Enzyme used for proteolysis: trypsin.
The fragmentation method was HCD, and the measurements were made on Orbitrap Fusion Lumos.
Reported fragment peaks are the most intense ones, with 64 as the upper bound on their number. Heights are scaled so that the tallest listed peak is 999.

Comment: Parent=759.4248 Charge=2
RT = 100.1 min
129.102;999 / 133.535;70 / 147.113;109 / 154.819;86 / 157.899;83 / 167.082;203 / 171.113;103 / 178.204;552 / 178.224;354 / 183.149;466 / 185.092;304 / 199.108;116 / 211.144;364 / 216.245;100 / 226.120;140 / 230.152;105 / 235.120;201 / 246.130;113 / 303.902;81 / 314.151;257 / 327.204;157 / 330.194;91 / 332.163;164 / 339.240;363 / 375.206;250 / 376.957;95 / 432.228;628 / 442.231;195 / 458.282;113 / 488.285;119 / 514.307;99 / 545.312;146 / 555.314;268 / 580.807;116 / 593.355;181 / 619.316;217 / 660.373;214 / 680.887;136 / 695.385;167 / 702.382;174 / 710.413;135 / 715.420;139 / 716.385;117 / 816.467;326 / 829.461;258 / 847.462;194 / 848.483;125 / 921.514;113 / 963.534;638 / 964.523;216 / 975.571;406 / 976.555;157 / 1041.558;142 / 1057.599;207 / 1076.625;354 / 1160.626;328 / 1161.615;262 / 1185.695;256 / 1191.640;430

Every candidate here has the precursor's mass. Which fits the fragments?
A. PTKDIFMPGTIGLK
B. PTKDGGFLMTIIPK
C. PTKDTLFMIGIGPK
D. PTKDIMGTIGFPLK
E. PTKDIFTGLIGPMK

E (PTKDIFTGLIGPMK). Matched b and y fragment ions: 11 for A, 8 for B, 10 for C, 10 for D and 15 for E.

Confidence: 99%
Interpreted peaks: 129.102 y(1)-H2O; 147.113 y(1); 171.113 a(2); 199.108 b(2); 327.204 b(3); 375.206 y(3); 432.228 y(4); 442.231 b(4); 545.312 y(5); 555.314 b(5); 660.373 y(12)^2; 702.382 b(6); 715.420 y(7); 816.467 y(8); 963.534 y(9); 1076.625 y(10); 1191.640 y(11)